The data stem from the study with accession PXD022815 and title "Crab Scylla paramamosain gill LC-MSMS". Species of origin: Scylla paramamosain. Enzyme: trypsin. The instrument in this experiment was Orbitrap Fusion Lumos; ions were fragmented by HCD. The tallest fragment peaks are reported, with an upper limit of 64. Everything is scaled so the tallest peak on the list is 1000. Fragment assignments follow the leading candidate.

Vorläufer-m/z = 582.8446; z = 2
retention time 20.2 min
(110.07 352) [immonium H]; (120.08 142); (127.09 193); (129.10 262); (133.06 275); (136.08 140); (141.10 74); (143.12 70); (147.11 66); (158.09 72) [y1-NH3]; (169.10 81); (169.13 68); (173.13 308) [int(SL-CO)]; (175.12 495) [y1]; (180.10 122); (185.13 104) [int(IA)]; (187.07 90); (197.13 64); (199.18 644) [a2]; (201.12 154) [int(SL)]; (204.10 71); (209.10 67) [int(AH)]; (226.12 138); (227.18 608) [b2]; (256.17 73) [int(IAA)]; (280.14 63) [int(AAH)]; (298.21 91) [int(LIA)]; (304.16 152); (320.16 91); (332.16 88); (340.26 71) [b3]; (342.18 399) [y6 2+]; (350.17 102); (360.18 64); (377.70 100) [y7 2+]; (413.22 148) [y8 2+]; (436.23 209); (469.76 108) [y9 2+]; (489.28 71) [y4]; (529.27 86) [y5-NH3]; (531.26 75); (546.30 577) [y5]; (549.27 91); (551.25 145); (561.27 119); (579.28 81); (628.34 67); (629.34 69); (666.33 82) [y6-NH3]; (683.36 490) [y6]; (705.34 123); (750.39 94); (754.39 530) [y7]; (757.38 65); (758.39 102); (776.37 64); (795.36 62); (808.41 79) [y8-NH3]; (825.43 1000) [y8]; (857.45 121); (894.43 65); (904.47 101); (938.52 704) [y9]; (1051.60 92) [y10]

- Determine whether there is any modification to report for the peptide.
  No, none.

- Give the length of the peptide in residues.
  The peptide is 11 residues long.

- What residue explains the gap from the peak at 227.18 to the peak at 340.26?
  Observed 113.08, residue mass 113.08, matched to leucine or isoleucine (L/I).

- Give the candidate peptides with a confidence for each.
  1. ILIAAHGNSLR, probability 99%